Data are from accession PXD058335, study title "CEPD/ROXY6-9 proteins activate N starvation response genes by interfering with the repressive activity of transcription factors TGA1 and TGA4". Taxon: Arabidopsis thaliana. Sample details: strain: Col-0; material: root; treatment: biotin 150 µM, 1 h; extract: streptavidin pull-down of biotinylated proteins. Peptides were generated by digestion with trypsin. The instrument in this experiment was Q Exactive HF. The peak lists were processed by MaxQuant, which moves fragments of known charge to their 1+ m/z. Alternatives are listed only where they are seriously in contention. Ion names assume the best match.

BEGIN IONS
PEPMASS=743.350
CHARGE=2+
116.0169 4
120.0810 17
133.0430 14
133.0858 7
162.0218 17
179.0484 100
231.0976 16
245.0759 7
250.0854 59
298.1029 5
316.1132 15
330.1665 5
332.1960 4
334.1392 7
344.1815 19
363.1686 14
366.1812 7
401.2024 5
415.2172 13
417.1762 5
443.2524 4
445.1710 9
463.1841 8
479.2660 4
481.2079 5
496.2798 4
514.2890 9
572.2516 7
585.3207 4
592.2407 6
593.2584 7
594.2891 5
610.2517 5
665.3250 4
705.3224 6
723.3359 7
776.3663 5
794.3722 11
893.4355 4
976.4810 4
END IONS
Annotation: y1 (179.0484), y2 (250.0854), y3 (363.1686), y5 (593.2584), b2 (245.0759), b3 (316.1132), b4 (463.1841), b5 (610.2517), b6 (723.3359), b7 (794.3722), b8 (893.4355), b3-H2O (298.1029), b4-H2O (445.1710), b5-H2O (592.2407), b6-H2O (705.3224), b7-H2O (776.3663), b9-H2O (976.4810), int TE (231.0976), int VTE (330.1665), int FLA (332.1960), int DAF (334.1392), int TEL (344.1815), int AFF (366.1812), int AVTE (401.2024), int TELA (415.2172), int VTEL (443.2524), int AFFL (479.2660), int DAFF (481.2079), Imm-F (120.0810), Imm-C(cam) (133.0430)
Match: EDAFFLAVTELAC(+57.02)
Match confidence: 99%
Mods: carbamidomethylation on C13 | Calculated mass: 1484.6857 Da | Cleavages seen: 10 of 12 | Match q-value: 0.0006